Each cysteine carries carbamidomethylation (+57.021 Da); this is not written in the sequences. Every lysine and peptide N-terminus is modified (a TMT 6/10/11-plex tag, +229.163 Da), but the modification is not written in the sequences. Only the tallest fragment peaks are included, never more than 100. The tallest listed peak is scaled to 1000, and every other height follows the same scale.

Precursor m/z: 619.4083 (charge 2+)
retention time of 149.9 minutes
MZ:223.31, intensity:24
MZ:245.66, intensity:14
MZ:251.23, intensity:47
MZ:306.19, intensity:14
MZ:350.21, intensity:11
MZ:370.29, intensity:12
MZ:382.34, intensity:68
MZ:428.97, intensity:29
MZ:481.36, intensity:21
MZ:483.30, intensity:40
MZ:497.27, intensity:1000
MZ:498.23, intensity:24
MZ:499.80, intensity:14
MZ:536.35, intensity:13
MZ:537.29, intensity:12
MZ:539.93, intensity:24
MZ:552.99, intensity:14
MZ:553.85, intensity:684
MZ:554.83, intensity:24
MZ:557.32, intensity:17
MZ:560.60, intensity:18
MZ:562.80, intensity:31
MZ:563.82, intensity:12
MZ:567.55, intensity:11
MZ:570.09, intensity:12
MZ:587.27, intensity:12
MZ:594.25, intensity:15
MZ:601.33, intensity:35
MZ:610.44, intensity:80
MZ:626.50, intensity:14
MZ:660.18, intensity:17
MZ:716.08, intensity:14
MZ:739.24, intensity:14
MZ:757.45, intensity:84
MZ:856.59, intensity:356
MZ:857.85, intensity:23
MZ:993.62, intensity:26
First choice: TLLSIVHIL
P(correct): 99%
Elemental formula: C56[13C]4H105N12[15N]O14; Share of listed intensity explained: 81%; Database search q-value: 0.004; From protein: PUB domain-containing protein (PAPYR_6778, A0ABQ8UED5); Specificity: one end was not made by the enzyme
Annotation: y3 (382.34), y4 (481.36), b5 (757.45), b6 (856.59), b7 (993.62), b7²⁺ (497.27), b8²⁺ (553.85), prec-H2O²⁺ (610.44)

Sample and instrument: The biological material was derived from Paratrimastix pyriformis. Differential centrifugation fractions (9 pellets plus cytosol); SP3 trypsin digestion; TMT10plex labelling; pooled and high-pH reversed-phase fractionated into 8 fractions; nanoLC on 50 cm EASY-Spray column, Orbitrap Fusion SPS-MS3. Conditions of this sample: material: cells; tmt channels: differential centrifugation subcellular fractions (LOPIT). Digested with trypsin. For these measurements the instrument was Orbitrap Fusion and fragmentation was done by CID. Fragments were measured at unit resolution, so match them within 0.5 m/z.